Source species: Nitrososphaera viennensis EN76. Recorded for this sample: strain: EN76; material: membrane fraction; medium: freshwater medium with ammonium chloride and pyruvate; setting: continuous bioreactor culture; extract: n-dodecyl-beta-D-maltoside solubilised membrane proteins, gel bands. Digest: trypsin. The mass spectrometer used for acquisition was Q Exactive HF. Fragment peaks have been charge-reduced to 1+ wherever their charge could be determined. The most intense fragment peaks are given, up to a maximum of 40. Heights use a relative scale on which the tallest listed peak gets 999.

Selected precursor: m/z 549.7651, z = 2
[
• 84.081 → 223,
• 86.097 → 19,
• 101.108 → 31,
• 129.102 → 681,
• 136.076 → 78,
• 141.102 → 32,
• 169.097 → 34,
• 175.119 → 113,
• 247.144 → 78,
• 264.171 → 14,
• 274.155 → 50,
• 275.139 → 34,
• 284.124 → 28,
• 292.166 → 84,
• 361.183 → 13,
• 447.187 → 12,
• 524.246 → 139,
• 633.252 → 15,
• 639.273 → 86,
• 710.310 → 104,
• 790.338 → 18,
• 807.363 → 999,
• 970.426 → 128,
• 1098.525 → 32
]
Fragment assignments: 175.12 = y1+ | 361.18 = y3+ | 524.25 = y4+ | 639.27 = y5+ | 710.31 = y6+ | 807.36 = y7+ | 970.43 = y8+ | 292.17 = b2+ | 790.34 = y7-NH3+ | 274.16 = b2-H2O+ | 275.14 = b2-NH3+ | 101.11 = a1+ | 264.17 = a2+ | 1098.53 = precursor+ | 141.10 = internal PA-CO | 169.10 = internal PA | 284.12 = internal PAD | 447.19 = internal YPAD | 633.25 = internal PADYAD | 84.08 = imm. K-NH3 | 136.08 = imm. Y
Peptide call: KYPADYADR
How sure: firm
Mods: none
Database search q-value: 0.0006
Species: Nitrososphaera viennensis
Precursor neutral mass: 1097.516 Da
Residues whose order the peaks leave open: A7-D8